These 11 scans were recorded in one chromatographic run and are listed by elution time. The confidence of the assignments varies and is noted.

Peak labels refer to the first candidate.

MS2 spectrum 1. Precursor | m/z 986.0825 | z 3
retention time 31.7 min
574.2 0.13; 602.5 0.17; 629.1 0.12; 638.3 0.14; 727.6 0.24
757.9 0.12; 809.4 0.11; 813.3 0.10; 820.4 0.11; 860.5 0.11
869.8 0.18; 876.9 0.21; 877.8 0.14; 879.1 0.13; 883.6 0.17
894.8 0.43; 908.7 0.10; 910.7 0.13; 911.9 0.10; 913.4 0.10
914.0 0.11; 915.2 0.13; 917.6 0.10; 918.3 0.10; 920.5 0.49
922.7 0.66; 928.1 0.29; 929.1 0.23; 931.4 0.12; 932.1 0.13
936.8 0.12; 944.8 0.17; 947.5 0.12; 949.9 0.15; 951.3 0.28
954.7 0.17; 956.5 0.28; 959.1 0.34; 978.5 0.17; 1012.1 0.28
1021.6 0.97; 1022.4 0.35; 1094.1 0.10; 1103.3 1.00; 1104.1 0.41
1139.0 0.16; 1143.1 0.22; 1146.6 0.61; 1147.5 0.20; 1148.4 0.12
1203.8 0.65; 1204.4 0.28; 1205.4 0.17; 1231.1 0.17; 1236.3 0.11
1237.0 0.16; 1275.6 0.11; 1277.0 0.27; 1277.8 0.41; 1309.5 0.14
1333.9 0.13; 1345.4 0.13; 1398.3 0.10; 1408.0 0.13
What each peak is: 913.4: y8, 1275.6: y12, 920.5: y17 2+, 1021.6: y19 2+, 1103.3: y20 2+, 1146.6: y21 2+, 1203.8: y22 2+, 1277.0: y23 2+, 915.2: b8, 876.9: y16 2+ or b16 2+, 1204.4: y11 or b11
Candidate: SSTQM(+15.99)NSYSDSGYQEAGSFHNSQNVSK
Certainty: fairly confident
Error: +1.5 ppm
Bond coverage: 8 of 26
Source protein: Plakophilin-4 (PKP4, Q99569)
Protein positions: 145-171
Species: Homo sapiens

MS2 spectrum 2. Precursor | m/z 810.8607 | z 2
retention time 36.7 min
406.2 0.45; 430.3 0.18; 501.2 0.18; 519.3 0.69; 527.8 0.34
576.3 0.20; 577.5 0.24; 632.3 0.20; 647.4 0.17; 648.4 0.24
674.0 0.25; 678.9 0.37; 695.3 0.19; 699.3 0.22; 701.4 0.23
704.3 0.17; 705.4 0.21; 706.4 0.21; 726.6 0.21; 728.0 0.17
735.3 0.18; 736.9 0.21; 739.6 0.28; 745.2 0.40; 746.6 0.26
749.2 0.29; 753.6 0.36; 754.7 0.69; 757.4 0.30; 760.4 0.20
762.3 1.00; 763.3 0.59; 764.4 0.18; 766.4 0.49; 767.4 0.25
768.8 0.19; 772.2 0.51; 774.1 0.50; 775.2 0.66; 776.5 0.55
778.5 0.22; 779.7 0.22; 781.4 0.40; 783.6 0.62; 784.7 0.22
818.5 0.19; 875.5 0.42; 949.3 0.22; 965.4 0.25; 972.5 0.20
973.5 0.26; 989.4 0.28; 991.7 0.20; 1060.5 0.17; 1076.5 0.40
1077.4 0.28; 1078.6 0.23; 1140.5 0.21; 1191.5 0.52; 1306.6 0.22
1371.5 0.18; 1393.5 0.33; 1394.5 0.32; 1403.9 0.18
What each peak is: 406.2: y4, 519.3: y5, 762.3: y6, 875.5: y7, 989.4: y8, 1076.5: y9, 1191.5: y10, 1306.6: y11, 1393.5: y12, 632.3: b6, 501.2: y5-H2O, 745.2: y6-NH3 or y13-H2O 2+, 763.3: y6 M+1, 1077.4: y9 M+1, 1394.5: y12 M+1
Candidate: INSDDSNLY(+79.97)LTASK
Certainty: confident
Error: -0.7 ppm
Bond coverage: 9 of 13
Source protein: Ras-related protein Rab-34 (RAB34, Q9BZG1)
Protein positions: 239-252
Species: Homo sapiens

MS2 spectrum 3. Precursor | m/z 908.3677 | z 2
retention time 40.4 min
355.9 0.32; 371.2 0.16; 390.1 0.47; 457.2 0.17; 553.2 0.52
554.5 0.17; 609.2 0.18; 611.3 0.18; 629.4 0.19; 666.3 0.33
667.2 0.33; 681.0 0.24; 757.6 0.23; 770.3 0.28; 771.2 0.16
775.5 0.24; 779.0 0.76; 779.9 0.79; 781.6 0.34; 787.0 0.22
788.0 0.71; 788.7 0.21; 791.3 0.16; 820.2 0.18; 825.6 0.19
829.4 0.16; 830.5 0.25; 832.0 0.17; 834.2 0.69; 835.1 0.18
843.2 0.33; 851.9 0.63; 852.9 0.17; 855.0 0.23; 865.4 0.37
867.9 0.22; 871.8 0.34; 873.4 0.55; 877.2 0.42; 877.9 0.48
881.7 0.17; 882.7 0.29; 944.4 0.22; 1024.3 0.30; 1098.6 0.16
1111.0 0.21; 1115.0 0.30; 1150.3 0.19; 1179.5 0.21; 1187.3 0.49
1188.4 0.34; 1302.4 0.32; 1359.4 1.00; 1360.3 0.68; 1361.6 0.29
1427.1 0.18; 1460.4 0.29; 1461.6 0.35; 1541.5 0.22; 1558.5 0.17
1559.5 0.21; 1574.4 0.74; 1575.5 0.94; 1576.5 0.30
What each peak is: 390.1: y4, 553.2: y5, 666.3: y6, 944.4: y8, 1187.3: y9, 1302.4: y10, 1359.4: y11, 1460.4: y12, 1574.4: y13, 788.0: y13 2+, 851.9: y14 2+, 355.9: b3, 457.2: b4, 629.4: b6, 1150.3: b9, 611.3: b6-H2O, 855.0: b7-NH3, 1188.4: y9 M+1, 1360.3: y11 M+1
Candidate: IQNTGDY(+79.97)YDLYGGEK
Certainty: tentative
Also possible: IQNTGDYY(+79.97)DLYGGEK (tentative)
The peaks do not settle the modification site.
Source protein: Tyrosine-protein phosphatase non-receptor type 11 (PTPN11, Q06124)
Protein positions: 56-70
Species: Homo sapiens

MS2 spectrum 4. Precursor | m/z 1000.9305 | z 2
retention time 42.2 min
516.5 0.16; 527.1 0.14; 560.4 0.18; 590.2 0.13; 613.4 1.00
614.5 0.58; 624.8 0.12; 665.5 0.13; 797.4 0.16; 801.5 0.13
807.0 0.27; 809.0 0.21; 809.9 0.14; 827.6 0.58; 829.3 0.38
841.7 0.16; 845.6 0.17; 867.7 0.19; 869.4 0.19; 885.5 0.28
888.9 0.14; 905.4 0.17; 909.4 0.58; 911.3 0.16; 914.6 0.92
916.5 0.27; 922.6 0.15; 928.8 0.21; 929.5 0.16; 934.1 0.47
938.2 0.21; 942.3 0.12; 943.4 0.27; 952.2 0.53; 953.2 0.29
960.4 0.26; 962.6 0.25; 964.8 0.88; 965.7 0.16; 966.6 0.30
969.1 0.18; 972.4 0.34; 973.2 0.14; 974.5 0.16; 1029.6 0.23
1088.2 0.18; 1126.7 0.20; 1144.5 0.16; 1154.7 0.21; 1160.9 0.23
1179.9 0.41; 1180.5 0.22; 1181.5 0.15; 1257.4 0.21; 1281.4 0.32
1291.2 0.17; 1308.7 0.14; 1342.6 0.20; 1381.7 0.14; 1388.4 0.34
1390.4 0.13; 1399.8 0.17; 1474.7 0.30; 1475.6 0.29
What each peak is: 516.5: y4, 613.4: y5, 827.6: y7, 914.6: y8, 1029.6: y9, 1474.7: y12, 527.1: b5, 972.4: b8, 1388.4: b12, 1126.7: y10-H2O, 1257.4: b11-H2O, 829.3: a7, 1475.6: y12 M+1
Candidate: SQSSHSY(+79.97)DDSTLPLIDR
Certainty: doubtful
Also possible: SQSSHS(+79.97)YDDSTLPLIDR (doubtful); S(+79.97)QSSHSYDDSTLPLIDR (doubtful); SQS(+79.97)SHSYDDSTLPLIDR (doubtful)
The peaks do not settle the modification site.
Source protein: Catenin delta-1 (CTNND1, O60716)
Protein positions: 859-875
Species: Homo sapiens

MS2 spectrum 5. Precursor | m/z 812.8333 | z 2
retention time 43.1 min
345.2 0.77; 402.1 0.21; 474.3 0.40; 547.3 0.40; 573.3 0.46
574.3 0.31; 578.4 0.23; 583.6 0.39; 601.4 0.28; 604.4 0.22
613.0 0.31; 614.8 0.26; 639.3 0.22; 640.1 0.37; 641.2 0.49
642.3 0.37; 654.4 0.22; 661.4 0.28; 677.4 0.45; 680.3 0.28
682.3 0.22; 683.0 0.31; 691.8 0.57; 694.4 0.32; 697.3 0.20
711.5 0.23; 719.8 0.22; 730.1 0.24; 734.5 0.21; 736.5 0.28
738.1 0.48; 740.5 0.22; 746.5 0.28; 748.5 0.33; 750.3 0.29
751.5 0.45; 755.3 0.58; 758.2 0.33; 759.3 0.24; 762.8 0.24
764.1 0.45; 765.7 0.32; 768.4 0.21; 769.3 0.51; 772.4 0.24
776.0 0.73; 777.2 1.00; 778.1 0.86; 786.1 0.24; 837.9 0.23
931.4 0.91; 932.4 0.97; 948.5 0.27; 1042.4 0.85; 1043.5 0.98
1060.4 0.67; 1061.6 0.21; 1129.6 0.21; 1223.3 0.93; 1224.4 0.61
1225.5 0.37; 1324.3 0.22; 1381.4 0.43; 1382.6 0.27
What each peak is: 345.2: y3, 474.3: y4, 573.3: y5, 931.4: y7, 1060.4: y8, 1223.3: y9, 1381.4: y11, 691.8: y11 2+, 755.3: y12 2+, 402.1: b4, 682.3: y11-H2O 2+, 746.5: y12-H2O 2+, 547.3: b5-H2O, 1061.6: y8 M+1, 1224.4: y9 M+1, 1382.6: y11 M+1
Candidate: DQGTYEDY(+79.97)VEGLR
Certainty: confident
Error: +4.1 ppm
Bond coverage: 8 of 12
Source protein: Myosin light polypeptide 6 (MYL6, P60660)
Protein positions: 82-94
Species: Homo sapiens

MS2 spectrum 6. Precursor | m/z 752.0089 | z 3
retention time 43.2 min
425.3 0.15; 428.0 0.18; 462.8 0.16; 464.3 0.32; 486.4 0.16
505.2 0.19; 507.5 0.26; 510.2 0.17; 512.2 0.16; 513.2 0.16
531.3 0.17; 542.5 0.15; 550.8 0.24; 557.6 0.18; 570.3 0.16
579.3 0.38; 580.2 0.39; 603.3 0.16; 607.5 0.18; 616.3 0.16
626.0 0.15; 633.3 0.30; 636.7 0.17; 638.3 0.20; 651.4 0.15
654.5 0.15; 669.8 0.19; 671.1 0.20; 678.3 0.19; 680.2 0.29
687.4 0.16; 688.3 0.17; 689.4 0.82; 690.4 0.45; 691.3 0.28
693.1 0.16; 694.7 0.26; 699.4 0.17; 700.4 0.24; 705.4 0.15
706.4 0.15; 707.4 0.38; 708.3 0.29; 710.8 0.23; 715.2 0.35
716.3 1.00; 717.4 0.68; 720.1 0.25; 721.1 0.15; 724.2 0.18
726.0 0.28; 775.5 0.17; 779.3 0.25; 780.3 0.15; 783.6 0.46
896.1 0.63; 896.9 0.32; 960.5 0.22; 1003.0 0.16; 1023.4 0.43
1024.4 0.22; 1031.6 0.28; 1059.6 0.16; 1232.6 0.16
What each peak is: 779.3: y5, 1023.4: y7, 512.2: y7 2+, 783.6: y13 2+, 896.1: y15 2+, 715.2: y18 3+, 464.3: b4, 689.4: b6, 960.5: b9, 1031.6: b10, 616.3: b12 2+, 607.5: b12-H2O 2+, 690.4: b6 M+1, 780.3: y5 M+1, 1024.4: y7 M+1
Candidate: (-17.03)-QRPVPQPSSASLDEY(+79.97)TLM(+15.99)R
Certainty: fairly confident
Error: -3.9 ppm
Bond coverage: 7 of 18
Source protein: Insulin receptor substrate 2 (IRS2, Q9Y4H2)
Protein positions: 584-602
Species: Homo sapiens

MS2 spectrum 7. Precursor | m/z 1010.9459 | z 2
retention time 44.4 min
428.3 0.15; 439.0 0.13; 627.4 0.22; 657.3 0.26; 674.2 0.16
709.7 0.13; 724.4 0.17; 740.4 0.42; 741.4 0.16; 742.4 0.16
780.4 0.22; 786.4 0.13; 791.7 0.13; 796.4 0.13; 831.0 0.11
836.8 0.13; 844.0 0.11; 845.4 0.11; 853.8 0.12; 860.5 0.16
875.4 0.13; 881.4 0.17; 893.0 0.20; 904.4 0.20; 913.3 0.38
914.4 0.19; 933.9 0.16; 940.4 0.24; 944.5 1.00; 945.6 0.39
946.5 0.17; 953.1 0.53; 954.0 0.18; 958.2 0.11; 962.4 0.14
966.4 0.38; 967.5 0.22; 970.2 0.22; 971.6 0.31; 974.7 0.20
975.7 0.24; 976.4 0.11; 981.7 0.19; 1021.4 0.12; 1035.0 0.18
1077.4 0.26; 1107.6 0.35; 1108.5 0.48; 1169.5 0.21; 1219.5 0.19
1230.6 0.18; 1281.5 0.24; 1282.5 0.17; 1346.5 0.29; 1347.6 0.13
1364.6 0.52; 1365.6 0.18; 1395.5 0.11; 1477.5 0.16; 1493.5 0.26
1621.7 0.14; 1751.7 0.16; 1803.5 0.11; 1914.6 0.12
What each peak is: 627.4: y5, 740.4: y6, 944.5: y8, 1107.6: y9, 1364.6: y11, 1493.5: y12, 1621.7: y14, 875.4: y16 2+, 940.4: y17 2+, 975.7: y18 2+, 657.3: b8, 786.4: b9, 914.4: b10, 1077.4: b11, 1281.5: b13, 428.3: y4-H3PO4, 831.0: y15-H2O 2+, 966.4: y18-H2O 2+, 962.4: precursor-H3PO4 2+, 741.4: y6 M+1, 945.6: y8 M+1, 1282.5: b13 M+1, 1365.6: y11 M+1
Candidate: AAEAGGAEEQYGFLTT(+79.97)PTK
Certainty: leaning
Also possible: AAEAGGAEEQYGFLT(+79.97)TPTK (doubtful); AAEAGGAEEQYGFLTTPT(+79.97)K (doubtful)
The peaks do not settle the modification site.
Source protein: Microtubule-associated protein 1B (MAP1B, P46821)
Protein positions: 1052-1070
Species: Homo sapiens

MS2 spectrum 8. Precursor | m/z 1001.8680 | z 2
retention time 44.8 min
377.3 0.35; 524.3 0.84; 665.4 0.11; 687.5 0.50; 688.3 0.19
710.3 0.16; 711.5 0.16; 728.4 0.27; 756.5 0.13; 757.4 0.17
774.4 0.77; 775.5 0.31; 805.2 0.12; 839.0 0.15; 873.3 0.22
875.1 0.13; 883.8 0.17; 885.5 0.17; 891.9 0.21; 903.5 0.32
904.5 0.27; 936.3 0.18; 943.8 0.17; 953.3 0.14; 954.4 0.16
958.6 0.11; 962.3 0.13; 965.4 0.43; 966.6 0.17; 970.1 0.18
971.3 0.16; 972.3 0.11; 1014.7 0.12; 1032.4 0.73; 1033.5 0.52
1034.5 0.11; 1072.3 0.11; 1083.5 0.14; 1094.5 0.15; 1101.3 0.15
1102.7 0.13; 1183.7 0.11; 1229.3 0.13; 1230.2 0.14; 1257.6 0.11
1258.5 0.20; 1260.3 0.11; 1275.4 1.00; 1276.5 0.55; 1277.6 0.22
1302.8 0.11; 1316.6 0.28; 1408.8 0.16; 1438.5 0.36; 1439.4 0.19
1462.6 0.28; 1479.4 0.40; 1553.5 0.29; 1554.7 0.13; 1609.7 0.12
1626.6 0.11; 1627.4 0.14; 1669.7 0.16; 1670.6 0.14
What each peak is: 377.3: y3, 524.3: y4, 687.5: y5, 774.4: y6, 903.5: y7, 1032.4: y8, 1275.4: y9, 1438.5: y10, 1553.5: y11, 891.9: y13 2+, 728.4: b6, 971.3: b7, 1229.3: b9, 1479.4: b11, 1626.6: b12, 757.4: y6-NH3, 885.5: y7-H2O, 1257.6: y9-H2O, 1258.5: y9-NH3, 710.3: b6-H2O, 953.3: b7-H2O, 954.4: b7-NH3, 1083.5: b8-NH3, 1462.6: b11-NH3, 688.3: y5 M+1, 775.5: y6 M+1, 972.3: b7 M+1, 1033.5: y8 M+1, 1276.5: y9 M+1, 1439.4: y10 M+1, 1554.7: y11 M+1
Candidate: GYNDDYY(+79.97)EESYFTTR
Certainty: confident
Error: -4.6 ppm
Bond coverage: 10 of 14
Source protein: Emerin (EMD, P50402)
Protein positions: 89-103
Species: Homo sapiens

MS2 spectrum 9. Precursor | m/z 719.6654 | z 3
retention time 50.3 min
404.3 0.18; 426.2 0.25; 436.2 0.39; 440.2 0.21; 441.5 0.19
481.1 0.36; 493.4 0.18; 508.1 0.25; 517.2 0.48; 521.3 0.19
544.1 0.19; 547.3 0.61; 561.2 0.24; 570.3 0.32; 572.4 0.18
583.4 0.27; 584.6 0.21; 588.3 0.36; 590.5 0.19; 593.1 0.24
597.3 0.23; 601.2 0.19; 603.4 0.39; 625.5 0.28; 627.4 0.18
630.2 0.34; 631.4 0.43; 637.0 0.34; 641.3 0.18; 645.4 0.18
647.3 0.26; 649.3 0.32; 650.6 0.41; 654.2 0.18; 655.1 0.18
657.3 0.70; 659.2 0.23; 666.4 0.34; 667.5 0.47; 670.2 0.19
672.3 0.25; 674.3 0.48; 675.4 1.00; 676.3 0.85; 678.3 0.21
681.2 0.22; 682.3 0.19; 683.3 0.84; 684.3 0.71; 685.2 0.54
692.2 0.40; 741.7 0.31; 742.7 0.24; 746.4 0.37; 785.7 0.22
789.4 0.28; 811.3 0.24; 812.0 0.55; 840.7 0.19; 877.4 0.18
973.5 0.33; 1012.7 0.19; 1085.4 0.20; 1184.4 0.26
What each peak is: 404.3: y3, 517.2: y4, 588.3: y5, 675.4: y6, 746.4: y7, 973.5: y10, 572.4: y12 2+, 674.3: b5, 789.4: b6, 1085.4: b9, 1184.4: b10, 785.7: b15 2+, 877.4: b17 2+, 627.4: y13-H2O 2+, 812.0: b16-H2O 2+
Candidate: TVTY(+79.97)EDPQAVGGLASALDNR
Certainty: fairly confident
Also possible: TVT(+79.97)YEDPQAVGGLASALDNR (doubtful); T(+79.97)VTYEDPQAVGGLASALDNR (doubtful)
The peaks do not settle the modification site.
Error: -2.0 ppm
Bond coverage: 10 of 19
Source protein: TOM1-like protein 2 (TOM1L2, Q6ZVM7)
Protein positions: 401-420
Species: Homo sapiens

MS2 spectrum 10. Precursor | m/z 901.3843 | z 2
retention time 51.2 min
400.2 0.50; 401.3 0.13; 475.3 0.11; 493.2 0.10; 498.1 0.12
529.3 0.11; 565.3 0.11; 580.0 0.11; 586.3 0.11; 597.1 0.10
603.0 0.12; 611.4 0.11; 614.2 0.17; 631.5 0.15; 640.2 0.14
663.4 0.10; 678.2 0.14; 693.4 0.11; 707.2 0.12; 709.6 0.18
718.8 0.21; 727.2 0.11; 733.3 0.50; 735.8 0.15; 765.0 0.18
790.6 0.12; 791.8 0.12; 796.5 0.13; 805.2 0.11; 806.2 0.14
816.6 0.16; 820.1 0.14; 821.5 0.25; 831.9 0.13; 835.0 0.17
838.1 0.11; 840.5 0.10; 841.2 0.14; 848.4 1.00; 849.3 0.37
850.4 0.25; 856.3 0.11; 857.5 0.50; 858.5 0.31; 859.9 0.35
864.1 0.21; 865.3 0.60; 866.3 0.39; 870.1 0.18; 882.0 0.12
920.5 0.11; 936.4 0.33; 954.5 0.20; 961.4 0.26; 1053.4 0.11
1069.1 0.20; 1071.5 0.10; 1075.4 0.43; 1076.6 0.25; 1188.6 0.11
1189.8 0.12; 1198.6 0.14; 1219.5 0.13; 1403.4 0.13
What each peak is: 400.2: y4, 529.3: y5, 586.3: y6, 733.3: y7, 848.4: y8, 961.4: y9, 1075.4: y10, 1188.6: y11, 614.2: b5, 727.2: b6, 841.2: b7, 856.3: b8-H3PO4, 936.4: b8-H2O, 401.3: y4 M+1, 849.3: y8 M+1
Candidate: S(+79.97)PGEYINIDFGEPGAR
Certainty: leaning
Also possible: SPGEY(+79.97)INIDFGEPGAR (doubtful)
The peaks do not settle the modification site.
Source protein: Insulin receptor substrate 2 (IRS2, Q9Y4H2)
Protein positions: 915-930
Species: Homo sapiens

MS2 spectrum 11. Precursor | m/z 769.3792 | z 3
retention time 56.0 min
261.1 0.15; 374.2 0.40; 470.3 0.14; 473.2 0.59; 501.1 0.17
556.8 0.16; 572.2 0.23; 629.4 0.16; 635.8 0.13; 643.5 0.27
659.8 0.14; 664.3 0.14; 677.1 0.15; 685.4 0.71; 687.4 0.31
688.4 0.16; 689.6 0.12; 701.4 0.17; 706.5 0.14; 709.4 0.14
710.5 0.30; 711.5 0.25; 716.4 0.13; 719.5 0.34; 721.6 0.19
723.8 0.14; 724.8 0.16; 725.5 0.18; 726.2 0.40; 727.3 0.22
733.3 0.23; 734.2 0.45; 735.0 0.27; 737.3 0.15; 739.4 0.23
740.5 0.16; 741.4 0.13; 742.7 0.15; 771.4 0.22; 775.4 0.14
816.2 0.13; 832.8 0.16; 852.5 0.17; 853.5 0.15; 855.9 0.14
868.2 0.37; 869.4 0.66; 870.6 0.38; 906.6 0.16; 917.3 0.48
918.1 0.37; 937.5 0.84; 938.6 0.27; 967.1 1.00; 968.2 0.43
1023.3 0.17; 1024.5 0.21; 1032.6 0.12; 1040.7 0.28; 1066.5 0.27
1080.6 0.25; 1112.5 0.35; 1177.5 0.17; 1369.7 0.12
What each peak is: 261.1: y2, 374.2: y3, 473.2: y4, 687.4: y6, 937.5: y8, 1066.5: y9, 719.5: y11 2+, 832.8: y13 2+, 1040.7: y17 2+, 643.5: b6, 869.4: b8, 1112.5: b9, 556.8: b9 2+, 1369.7: b11, 685.4: b11 2+, 868.2: b14 2+, 917.3: b15 2+, 967.1: b16 2+, 1080.6: b18 2+, 739.4: b7-NH3, 852.5: b8-NH3, 688.4: y6 M+1, 870.6: b8 M+1, 938.6: y8 M+1
Candidate: LINSSQLLY(+79.97)QEYSDVVLNK
Certainty: confident
Error: -3.7 ppm
Bond coverage: 12 of 18
Source protein: Rho guanine nucleotide exchange factor 5 (ARHGEF5, Q12774)
Protein positions: 1089-1107
Species: Homo sapiens

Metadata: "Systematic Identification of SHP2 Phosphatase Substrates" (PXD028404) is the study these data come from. The biological source of the sample is Homo sapiens. Experimental condition: strain: HEK293 SHP2 knockout; material: cells; genotype: SHP2 C459S/D425A substrate-trapping mutant. enzyme=trypsin. The instrument in this experiment was LTQ Orbitrap Velos; ions were fragmented by CID. Fragment m/z values are accurate only to about 0.5.